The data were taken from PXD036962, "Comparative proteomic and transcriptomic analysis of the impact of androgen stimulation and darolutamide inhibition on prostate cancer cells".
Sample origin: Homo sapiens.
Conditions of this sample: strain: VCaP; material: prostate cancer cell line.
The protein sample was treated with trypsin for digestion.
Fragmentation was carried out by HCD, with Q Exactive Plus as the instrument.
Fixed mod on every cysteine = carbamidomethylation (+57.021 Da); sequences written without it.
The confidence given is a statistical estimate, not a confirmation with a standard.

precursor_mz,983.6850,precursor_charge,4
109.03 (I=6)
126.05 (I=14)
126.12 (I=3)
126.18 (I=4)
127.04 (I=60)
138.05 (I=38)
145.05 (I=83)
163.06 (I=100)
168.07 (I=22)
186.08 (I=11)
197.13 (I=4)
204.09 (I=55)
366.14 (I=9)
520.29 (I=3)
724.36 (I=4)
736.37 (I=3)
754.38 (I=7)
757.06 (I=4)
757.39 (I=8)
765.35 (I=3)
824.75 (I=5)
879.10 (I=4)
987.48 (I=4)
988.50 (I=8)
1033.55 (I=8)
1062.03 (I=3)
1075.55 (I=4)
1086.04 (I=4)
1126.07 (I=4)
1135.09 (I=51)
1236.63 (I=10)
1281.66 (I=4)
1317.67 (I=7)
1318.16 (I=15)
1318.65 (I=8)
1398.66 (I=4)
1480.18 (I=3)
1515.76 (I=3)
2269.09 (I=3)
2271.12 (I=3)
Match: VPVSHSFPHPLYN(+1864.63)MSLLK as its M+1 isotope, probability 90%
Modifications: an N-glycan of composition HexNAc2Hex9 on N13
Formula: C167H264N26O79S
Calculated monoisotopic mass: 3929.7161 Da
Cleavages seen: 4 of 17
Species: Homo sapiens
Measured neutral mass: 3930.711 Da (M+1 peak)
Order not shown by the fragments: V1-P2, V3-H5, S6-F7, P8-H9, P10-K18
Annotation: 138.05 = ox HexNAc fragment, 168.07 = ox HexNAc-2H2O, 186.08 = ox HexNAc-H2O, 197.13 = b2, 204.09 = ox HexNAc, 366.14 = ox HexHexNAc, 520.29 = b5, 736.37 = b7-H2O, 754.38 = b7, 757.06 = Y1^3, 757.39 = Y1^3 M+1, 824.75 = Y2^3, 988.50 = b9, 1033.55 = Y0^2, 1135.09 = Y1^2, 1236.63 = Y2^2, 1317.67 = Y3^2, 1398.66 = Y4^2